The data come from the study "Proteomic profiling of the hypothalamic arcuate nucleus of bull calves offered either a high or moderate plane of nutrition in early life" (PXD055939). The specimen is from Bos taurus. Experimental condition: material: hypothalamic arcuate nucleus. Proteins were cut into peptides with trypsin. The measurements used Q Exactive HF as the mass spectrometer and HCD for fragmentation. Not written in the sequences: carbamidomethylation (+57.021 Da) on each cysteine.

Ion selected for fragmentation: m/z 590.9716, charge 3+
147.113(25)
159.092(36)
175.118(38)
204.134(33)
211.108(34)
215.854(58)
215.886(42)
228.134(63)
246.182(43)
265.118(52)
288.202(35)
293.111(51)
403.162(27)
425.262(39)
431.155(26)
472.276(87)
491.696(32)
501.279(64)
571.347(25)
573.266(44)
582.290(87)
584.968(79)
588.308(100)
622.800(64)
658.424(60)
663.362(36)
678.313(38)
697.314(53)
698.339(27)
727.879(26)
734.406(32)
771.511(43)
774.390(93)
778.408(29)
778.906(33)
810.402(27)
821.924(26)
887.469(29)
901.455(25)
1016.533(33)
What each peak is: 175.118 = y(1); 288.202 = y(2); 491.696 = b(9)-H2O++; 584.968 = p-H2O+++; 658.424 = y(6); 663.362 = y(12)++; 727.879 = y(13)++; 771.511 = y(7); 778.408 = y(14)++; 778.906 = y(14)++ iso1; 821.924 = y(15)++
Interpretation: QSTEDSSHQISALVLR (99%)
Mods: none
Precursor mass error: +1.2 ppm
Bond coverage: 8 of 15
Species: Bos taurus
Observed mass: 1769.893 Da
Order not shown by the fragments: D5-Q9, S11-V14